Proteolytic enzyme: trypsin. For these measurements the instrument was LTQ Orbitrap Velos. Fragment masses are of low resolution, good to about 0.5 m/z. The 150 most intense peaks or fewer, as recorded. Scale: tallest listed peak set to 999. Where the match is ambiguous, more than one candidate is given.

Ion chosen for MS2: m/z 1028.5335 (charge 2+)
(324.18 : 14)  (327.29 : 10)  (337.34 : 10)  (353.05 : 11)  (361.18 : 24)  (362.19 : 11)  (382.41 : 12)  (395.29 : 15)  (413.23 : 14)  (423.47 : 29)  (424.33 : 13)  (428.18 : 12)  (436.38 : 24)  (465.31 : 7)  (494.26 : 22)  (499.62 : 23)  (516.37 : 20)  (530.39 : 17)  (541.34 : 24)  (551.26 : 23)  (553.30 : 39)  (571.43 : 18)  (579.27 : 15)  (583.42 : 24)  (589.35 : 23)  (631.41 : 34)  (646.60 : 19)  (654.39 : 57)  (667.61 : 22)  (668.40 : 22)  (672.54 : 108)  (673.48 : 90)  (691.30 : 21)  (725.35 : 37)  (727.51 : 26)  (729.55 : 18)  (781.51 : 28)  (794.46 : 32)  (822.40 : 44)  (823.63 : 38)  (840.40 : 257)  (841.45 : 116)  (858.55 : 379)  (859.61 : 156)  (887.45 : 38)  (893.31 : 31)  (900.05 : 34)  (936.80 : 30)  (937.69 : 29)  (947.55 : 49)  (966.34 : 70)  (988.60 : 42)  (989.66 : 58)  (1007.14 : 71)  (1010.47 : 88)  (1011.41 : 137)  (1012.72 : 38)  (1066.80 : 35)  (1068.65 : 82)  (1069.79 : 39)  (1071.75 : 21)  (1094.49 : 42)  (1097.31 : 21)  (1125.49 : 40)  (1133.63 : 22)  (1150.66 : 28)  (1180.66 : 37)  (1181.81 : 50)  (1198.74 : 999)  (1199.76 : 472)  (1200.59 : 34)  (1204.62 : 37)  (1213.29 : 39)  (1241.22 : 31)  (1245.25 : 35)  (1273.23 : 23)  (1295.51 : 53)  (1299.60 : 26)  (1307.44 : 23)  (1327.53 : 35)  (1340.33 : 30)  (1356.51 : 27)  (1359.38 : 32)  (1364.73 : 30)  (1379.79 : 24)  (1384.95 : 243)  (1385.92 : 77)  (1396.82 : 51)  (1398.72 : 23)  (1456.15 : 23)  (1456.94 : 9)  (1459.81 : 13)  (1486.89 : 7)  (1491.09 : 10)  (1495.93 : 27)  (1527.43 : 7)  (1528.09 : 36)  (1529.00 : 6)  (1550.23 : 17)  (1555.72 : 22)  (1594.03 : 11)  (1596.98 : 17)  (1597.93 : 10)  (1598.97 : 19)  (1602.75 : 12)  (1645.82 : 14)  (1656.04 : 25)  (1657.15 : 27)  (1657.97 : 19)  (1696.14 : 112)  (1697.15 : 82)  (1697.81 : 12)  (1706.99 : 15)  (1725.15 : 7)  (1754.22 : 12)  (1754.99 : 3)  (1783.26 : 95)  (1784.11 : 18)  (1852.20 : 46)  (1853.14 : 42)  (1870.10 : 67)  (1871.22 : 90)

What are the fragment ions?
* 361.18 = y4
* 988.60 = y11
* 1198.74 = y13
* 1384.95 = y14
* 1656.04 = y17
* 672.54 = b7
* 858.55 = b8
* 1068.65 = b10
* 1396.82 = b14
* 1696.14 = b17
* 1783.26 = b18
* 1870.10 = b19
* 1180.66 = y13-H2O
* 583.42 = b6-H2O
* 654.39 = b7-H2O
* 840.40 = b8-H2O
* 1852.20 = b19-H2O
* 841.45 = b8-H2O isotope
* 859.61 = b8 isotope
* 1069.79 = b10 isotope
* 1199.76 = y13 isotope
* 1385.92 = y14 isotope
* 1657.15 = y17 isotope
* 1697.15 = b17 isotope
* 1784.11 = b18 isotope
* 1853.14 = b19-H2O isotope
* 1871.22 = b19 isotope

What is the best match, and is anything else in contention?
TSLVEAAWPLGSAIEAVSSPA
How sure: secure